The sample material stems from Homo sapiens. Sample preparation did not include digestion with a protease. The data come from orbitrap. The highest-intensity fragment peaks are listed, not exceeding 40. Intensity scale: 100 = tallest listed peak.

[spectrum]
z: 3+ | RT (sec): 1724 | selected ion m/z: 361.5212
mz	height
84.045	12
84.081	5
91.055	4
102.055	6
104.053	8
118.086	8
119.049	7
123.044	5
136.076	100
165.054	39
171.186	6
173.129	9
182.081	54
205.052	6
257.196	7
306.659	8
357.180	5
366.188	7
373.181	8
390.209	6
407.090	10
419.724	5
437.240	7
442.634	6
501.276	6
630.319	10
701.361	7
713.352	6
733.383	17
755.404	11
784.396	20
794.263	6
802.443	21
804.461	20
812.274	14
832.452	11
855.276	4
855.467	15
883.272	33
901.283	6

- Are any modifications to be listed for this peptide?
  No.

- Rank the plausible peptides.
  RSEKETVAY, high

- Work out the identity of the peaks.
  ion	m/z
y1	182.081
b3	373.181
b4	501.276
b5	630.319
b6++	366.188
b5-H2O++	306.659
b6-H2O	713.352
b6-H2O++	357.180
imm. E-H2O	84.045
imm. K-NH3	84.081
imm. E	102.055
imm. Y	136.076

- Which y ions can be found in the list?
  y1.

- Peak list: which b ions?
  b3, b4, b5 and b6.

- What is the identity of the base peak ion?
  Ion imm. Y is the peak at m/z 136.076: the immonium ion of tyrosine.